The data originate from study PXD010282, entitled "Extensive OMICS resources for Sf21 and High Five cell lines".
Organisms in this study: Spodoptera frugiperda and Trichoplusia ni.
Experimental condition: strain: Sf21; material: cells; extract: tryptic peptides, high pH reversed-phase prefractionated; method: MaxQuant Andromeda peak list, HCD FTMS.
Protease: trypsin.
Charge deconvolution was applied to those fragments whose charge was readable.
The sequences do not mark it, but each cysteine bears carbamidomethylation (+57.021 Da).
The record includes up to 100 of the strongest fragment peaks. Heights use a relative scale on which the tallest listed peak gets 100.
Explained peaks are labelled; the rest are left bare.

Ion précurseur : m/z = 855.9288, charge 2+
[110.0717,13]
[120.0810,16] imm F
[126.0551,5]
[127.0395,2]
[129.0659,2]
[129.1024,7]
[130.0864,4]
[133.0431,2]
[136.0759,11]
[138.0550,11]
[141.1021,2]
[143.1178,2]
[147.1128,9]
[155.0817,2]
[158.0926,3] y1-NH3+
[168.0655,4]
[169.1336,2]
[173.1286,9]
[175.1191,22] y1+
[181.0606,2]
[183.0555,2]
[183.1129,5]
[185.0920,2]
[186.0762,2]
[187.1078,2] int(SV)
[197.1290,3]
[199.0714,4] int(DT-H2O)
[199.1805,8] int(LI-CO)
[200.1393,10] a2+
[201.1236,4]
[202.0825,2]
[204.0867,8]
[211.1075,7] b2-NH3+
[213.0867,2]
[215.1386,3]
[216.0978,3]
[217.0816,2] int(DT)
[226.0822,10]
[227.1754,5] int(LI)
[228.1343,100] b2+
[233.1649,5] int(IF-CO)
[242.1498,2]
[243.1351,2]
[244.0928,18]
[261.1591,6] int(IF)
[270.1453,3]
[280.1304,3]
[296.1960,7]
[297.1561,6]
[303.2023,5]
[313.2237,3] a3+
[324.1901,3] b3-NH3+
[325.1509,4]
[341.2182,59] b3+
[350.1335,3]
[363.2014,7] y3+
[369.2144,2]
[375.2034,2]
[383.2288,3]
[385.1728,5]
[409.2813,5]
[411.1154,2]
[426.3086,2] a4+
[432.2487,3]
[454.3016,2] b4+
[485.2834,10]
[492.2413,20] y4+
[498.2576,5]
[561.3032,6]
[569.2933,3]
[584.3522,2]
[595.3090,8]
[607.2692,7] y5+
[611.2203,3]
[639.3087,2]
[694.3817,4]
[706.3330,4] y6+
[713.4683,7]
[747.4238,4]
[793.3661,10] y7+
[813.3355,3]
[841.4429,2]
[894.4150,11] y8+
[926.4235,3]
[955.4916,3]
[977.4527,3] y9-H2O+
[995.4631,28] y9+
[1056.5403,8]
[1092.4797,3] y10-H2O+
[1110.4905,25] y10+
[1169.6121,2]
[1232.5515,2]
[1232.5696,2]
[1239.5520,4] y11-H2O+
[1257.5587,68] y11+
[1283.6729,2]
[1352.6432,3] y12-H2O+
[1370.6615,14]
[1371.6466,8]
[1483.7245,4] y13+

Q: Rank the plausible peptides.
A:
* INLIFDTTSVDESTR (confidence 99%)